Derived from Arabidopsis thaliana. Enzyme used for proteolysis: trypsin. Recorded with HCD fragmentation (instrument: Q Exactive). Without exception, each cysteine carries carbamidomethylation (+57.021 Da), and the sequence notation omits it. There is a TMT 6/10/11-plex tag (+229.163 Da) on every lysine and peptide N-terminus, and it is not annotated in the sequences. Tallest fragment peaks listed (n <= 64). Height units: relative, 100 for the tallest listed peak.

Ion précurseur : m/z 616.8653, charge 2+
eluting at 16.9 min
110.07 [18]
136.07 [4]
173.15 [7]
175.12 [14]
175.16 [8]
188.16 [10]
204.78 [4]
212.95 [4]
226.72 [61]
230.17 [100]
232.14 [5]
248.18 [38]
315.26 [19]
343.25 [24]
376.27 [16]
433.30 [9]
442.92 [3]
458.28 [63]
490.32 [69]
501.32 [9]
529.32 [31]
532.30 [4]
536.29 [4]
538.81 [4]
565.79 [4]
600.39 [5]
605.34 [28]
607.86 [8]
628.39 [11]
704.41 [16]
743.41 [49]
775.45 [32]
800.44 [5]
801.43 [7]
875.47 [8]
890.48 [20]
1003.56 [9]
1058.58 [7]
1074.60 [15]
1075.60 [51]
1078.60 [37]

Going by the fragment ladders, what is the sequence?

Charge 2+ and m/z 616.8653 put the neutral mass of the precursor at 1231.716 Da.

In the y series, reading runs from the C-terminus and begins at water plus a proton (19.018):
y1 376.27: +357.25 = K(+229.16)
y2 433.30: +57.03 = G
y3 490.32: +57.02 = G
y4 605.34: +115.02 = D
y5 704.41: +99.07 = V
y6 775.45: +71.04 = A
y7 890.48: +115.03 = D
From the final y ion to the full peptide (MH+): 342.24 = L/I with the terminal +229.16

Here is the b series, read from the N-terminus and starting from a proton (1.007):
b1 343.25: +342.24 = L/I with the terminal +229.16
b2 458.28: +115.03 = D
b3 529.32: +71.04 = A
b4 628.39: +99.07 = V
b5 743.41: +115.02 = D
b6 800.44: +57.03 = G
Last b -> MH+ - H2O (whole peptide): 414.27 = tentatively G + K(+229.16), order unknown

For the matched peptide, LDAVDGGK, the calculated mass is 1231.718 Da. The mass differences alone cannot distinguish L from I.

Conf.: 99%
Fragment matches:
* 230.17 = intact tag
* 490.32 = y3
* 458.28 = b2
* 743.41 = b5
* 775.45 = y6
* 529.32 = b3
* 605.34 = y4
* 343.25 = b1
* 890.48 = y7
* 315.26 = a1
* 704.41 = y5
* 376.27 = y1
* 628.39 = b4
* 433.30 = y2
* 501.32 = a3
* 607.86 = prec-H2O^2
* 600.39 = a4
* 800.44 = b6